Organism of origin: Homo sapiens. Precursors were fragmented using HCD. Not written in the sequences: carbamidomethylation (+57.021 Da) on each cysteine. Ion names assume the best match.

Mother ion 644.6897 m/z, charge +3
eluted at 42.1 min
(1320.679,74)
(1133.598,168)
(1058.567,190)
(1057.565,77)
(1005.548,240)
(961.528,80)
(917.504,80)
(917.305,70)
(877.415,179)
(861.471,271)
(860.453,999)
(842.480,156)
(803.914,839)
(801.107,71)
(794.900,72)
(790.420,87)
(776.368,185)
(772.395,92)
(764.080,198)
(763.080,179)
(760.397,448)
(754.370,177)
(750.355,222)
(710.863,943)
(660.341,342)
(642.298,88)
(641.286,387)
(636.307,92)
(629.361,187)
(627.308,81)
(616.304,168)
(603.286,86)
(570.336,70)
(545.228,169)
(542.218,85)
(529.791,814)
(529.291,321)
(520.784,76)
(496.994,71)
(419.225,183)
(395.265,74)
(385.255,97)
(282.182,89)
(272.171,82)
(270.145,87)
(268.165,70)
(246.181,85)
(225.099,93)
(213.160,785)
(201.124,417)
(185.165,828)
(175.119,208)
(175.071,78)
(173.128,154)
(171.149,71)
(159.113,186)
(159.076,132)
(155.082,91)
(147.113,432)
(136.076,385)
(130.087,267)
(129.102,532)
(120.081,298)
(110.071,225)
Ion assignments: {"129.102": "y1-H2O", "130.087": "y1-NH3", "136.076": "Imm-Y", "147.113": "y1", "159.076": "TG internal", "173.128": "LS-CO internal", "185.165": "a2", "201.124": "LS internal", "213.160": "b2", "395.265": "b4-H2O", "419.225": "y4", "629.361": "y6", "660.341": "y12++", "710.863": "y13++", "760.397": "y14++", "794.900": "y15-H2O++", "803.914": "y15++", "842.480": "y8", "860.453": "y16++", "1005.548": "y9", "1133.598": "y10"}
Top hit: VLLSVTGEQYGRPISGQK (firm, 99%)
Elemental formula: C85H142N24O27
Calculated monoisotopic mass: 1931.0476 Da
Precursor mass error: -0.2 ppm
Explained intensity: 57%
Cleavages seen: 11 of 17
Source protein: Stromal cell-derived factor 2 (SDF2, Q99470)
Location: 157-174
Species: Homo sapiens
Order taken from the database: V1-L2, G7-E8, G11-R12, P13-I14, S15-Q17